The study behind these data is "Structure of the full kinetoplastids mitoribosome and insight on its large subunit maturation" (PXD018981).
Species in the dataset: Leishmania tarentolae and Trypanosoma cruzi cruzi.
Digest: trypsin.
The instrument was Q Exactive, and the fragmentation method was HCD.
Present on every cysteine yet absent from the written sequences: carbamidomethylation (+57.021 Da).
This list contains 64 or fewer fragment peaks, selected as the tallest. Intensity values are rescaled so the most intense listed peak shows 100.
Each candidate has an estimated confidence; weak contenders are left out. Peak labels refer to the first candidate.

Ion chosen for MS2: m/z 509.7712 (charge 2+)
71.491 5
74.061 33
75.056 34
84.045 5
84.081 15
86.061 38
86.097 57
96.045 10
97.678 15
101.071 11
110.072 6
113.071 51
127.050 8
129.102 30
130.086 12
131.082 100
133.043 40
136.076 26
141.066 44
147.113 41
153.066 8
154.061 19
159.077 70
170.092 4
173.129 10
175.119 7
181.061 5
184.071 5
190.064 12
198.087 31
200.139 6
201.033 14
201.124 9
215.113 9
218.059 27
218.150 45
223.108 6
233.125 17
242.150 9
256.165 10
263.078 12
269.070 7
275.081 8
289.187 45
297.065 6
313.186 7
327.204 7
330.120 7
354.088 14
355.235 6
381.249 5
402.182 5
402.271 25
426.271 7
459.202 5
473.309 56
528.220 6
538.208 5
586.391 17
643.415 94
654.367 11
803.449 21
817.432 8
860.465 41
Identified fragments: 74.061 immonium T | 84.081 immonium K-NH3 | 86.097 immonium L/I | 129.102 y_1-H2O | 130.086 y_1-NH3 | 131.082 a_2 | 133.043 immonium C(cam) | 141.066 b_2-H2O | 147.113 y_1 | 159.077 b_2 | 190.064 int(GC-CO) | 198.087 b_3-H2O | 200.139 y_2-H2O | 201.124 y_2-NH3 | 218.059 int(GC) | 218.150 y_2 | 242.150 int(GLA) | 256.165 int(ALA) | 275.081 int(GCG) | 289.187 y_3 | 327.204 int(ALAA) | 355.235 int(GLAL) | 402.182 int(CGLA) | 402.271 y_4 | 473.309 y_5 | 528.220 b_6-H2O | 586.391 y_6 | 643.415 y_7 | 803.449 y_8 | 860.465 y_9
Top candidate: GTGCGLALAAK
P(correct): 99%
Alternatives: none in contention
Chemical formula: C42H75N13O14S | Calculated mass: 1017.5277 Da | Precursor error: +0.1 ppm | Source protein: Enoyl-CoA hydratase/isomerase domain-containing protein (LtaPh_3633800, A0A640KUU3) | Position in protein: 387-397 | Observed mass: 1017.528 Da